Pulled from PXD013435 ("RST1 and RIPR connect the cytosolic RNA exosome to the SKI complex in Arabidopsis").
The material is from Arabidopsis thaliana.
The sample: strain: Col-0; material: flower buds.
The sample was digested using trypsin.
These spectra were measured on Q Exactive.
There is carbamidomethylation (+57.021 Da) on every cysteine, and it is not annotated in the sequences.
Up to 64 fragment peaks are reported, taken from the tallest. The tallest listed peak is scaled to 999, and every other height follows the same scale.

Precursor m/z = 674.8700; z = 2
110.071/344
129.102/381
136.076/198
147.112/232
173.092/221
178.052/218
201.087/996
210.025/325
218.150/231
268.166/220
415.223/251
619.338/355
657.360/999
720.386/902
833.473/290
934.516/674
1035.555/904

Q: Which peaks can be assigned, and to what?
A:
ion	m/z
y1	147.11
y2	218.15
y6	619.34
y7	720.39
y8	833.47
y9	934.52
y10	1035.56
b2	201.09
b4	415.22
y1-H2O	129.10
a2	173.09

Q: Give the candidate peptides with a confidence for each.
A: EAITTITGKSEAK (prob. 0.99)